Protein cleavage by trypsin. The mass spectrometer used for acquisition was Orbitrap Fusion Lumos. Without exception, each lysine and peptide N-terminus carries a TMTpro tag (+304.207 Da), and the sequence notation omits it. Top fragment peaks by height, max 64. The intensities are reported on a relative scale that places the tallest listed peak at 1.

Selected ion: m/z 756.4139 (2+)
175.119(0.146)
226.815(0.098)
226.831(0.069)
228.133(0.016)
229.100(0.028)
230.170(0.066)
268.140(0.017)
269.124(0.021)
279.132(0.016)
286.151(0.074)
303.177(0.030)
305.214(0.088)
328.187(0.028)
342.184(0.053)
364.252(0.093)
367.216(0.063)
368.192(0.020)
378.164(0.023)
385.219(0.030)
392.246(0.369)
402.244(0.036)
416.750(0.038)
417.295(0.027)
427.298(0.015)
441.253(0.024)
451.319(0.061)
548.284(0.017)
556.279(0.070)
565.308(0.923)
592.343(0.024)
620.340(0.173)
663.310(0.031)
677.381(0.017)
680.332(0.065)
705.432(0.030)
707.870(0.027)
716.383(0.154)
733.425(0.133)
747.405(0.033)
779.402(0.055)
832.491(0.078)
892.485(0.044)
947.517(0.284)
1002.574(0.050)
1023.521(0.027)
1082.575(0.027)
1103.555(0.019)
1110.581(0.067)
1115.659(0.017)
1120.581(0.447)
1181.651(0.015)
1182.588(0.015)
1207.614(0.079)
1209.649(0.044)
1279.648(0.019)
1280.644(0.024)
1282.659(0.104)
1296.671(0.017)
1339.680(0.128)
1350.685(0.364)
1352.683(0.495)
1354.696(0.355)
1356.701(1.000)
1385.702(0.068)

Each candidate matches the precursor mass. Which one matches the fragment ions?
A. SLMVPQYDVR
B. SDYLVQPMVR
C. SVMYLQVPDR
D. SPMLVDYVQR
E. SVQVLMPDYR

D, namely SPMLVDYVQR.

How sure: 99%
Labelled peaks: y1 = 175.12, internal-VQ = 228.13, internal-PM = 229.10, y2-NH3 = 286.15, y2 = 303.18, cleaved tag = 305.21, internal-LVD = 328.19, internal-PML = 342.18, a1 = 364.25, internal-VDY = 378.16, y3-NH3 = 385.22, b1 = 392.25, y3 = 402.24, internal-PMLV = 441.25, y4-NH3 = 548.28, internal-PMLVD = 556.28, y4 = 565.31, a3 = 592.34, b3 = 620.34, y5-NH3 = 663.31, y5 = 680.33, a4 = 705.43, b4 = 733.43, precursor-H2O++ = 747.41, y6 = 779.40, b5 = 832.49, y7 = 892.49, b6 = 947.52, y8 = 1023.52, y9-NH3 = 1103.56, b7 = 1110.58, y9 = 1120.58, a8 = 1181.65, b8 = 1209.65